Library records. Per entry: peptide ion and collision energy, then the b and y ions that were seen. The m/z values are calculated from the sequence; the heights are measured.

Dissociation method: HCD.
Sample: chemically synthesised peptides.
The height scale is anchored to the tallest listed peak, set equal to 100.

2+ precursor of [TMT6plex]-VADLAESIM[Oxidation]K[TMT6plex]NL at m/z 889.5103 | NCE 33
• 329.239 — 54 [b1]
• 400.276 — 22 [b2]
• 515.303 — 100 [b3]
• 603.403 — 11 [y3]
• 628.387 — 27 [b4]
• 699.424 — 19 [b5]
• 750.438 — 8 [y4]
• 766.942 — 11 [b10++]
• 823.963 — 16 [b11++]
• 828.466 — 27 [b6]
• 863.522 — 3 [y5]
• 915.498 — 14 [b7]
• 950.554 — 8 [y6]
• 1028.583 — 5 [b8]
• 1079.597 — 5 [y7]
• 1150.634 — 8 [y8]
• 1263.718 — 14 [y9]
• 1378.745 — 3 [y10]
• 1449.782 — 8 [y11]

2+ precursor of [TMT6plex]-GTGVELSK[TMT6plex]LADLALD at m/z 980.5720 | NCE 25
• 287.192 — 2 [b1]
• 388.239 — 2 [b2]
• 445.261 — 1 [b3]
• 544.329 — 4 [b4]
• 615.877 — 6 [b8++]
• 672.419 — 10 [b9++]
• 673.372 — 6 [b5]
• 707.937 — 15 [b10++]
• 730.398 — 1 [y7]
• 765.451 — 100 [b11++]
• 786.456 — 4 [b6]
• 821.993 — 41 [b12++]
• 857.511 — 74 [b13++]
• 873.488 — 2 [b7]
• 914.053 — 94 [b14++]
• 1087.656 — 2 [y8]
• 1174.688 — 3 [y9]
• 1287.772 — 3 [y10]
• 1343.830 — 1 [b9]
• 1416.815 — 2 [y11]

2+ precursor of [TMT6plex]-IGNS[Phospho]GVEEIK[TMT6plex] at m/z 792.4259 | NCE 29
• 343.254 — 74 [b1]
• 376.276 — 100 [y1]
• 400.276 — 26 [b2]
• 489.360 — 51 [y2]
• 514.319 — 33 [b3]
• 618.402 — 37 [y3]
• 681.317 — 6 [b4]
• 747.445 — 45 [y4]
• 837.407 — 11 [b6]
• 846.513 — 6 [y5]
• 903.535 — 76 [y6]
• 966.450 — 8 [b7]
• 1095.492 — 13 [b8]
• 1208.576 — 6 [b9]
• 1241.598 — 7 [y9]